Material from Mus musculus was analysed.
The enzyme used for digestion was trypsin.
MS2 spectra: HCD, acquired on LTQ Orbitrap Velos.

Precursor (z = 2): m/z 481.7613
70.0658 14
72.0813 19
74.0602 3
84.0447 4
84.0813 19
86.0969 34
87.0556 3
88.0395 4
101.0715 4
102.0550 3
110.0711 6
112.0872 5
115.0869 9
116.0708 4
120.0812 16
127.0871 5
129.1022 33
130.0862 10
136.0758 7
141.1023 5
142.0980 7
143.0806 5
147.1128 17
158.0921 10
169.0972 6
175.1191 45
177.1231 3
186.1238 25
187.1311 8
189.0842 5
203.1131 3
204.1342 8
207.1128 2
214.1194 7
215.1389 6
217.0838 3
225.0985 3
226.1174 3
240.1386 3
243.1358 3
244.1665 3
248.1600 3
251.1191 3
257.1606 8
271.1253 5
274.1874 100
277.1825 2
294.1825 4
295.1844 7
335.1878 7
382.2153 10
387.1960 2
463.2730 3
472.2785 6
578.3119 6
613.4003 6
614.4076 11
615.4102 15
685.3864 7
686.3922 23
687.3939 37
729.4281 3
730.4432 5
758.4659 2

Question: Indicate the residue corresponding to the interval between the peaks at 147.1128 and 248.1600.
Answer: The gap comes to 101.0472. The residue that fits is threonine (T), residue mass 101.0477.

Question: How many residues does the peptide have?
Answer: The peptide has 10 residues.

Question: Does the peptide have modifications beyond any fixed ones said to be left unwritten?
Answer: Modifications to report: none.

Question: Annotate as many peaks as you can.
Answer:
- y1, 147.1128
- y2, 248.1600
- y3, 335.1878
- y6, 578.3119
- b2, 143.0806
- y1-H2O, 129.1022
- y1-NH3, 130.0862
- a2, 115.0869
- imm V, 72.0813
- imm T, 74.0602
- imm E-H2O, 84.0447
- imm K-NH3, 84.0813
- imm L/I, 86.0969
- imm E, 102.0550

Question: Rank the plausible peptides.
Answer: AALESGVSTK
Conf.: very strong
Other contenders: none

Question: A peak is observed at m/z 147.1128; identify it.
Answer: Peak m/z 147.1128 -> y1: the last residue (K), charge 1+.

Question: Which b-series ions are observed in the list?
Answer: b2.